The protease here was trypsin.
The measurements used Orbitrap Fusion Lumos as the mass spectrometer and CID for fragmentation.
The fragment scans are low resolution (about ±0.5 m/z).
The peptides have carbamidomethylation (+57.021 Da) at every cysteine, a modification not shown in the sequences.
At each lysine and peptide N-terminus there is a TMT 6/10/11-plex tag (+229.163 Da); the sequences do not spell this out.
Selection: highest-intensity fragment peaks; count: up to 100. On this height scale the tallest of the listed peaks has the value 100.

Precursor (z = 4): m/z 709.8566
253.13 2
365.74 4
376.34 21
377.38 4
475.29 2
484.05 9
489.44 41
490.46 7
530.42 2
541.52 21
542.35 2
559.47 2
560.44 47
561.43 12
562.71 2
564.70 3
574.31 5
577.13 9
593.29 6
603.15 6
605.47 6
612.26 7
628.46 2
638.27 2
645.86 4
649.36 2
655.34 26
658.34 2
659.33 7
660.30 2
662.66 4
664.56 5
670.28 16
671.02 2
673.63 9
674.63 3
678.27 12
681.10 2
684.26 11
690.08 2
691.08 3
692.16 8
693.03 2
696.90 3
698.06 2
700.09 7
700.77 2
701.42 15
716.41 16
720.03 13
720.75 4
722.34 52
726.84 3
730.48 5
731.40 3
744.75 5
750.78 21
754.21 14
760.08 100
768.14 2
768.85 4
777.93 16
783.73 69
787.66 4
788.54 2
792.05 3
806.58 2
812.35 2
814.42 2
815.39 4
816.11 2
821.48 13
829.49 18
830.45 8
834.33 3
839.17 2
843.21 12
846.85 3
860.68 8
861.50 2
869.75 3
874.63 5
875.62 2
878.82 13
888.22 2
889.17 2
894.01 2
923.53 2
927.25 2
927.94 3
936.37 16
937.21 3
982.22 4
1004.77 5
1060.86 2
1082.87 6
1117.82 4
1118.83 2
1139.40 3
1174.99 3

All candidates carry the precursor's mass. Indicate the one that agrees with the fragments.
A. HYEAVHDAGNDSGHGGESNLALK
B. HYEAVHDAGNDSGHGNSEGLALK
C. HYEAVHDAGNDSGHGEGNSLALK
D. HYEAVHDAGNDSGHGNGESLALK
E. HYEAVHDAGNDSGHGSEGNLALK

A fits best. Matching the b and y ions to the spectrum gives 45 for A, 40 for B, 43 for C, 40 for D and 42 for E.

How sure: almost certain
Ions assigned: y1 376.34 | y2 489.44 | y3 560.44 | y4 673.63 | y5 787.66 | y6 874.63 | y9 1117.82 | y12²⁺ 700.09 | y15²⁺ 843.21 | y16²⁺ 878.82 | y17²⁺ 936.37 | y18²⁺ 1004.77 | y18³⁺ 670.28 | b3 659.33 | b4 730.48 | b5 829.49 | b6²⁺ 484.05 | b7²⁺ 541.52 | b8²⁺ 577.13 | b11²⁺ 720.03 | b13²⁺ 792.05 | b14²⁺ 860.68 | b18³⁺ 684.26 | b19³⁺ 722.34 | b20³⁺ 760.08 | b21³⁺ 783.73 | b22³⁺ 821.48 | b17³⁺ or y4-H2O 655.34 | y1 M+1 377.38 | y2 M+1 490.46 | y3 M+1 561.43 | b3 M+1 660.30 | y4 M+1 674.63 | b4 M+1 731.40 | y5 M+1 788.54 | b5 M+1 830.45 | y6 M+1 875.62 | y9 M+1 1118.83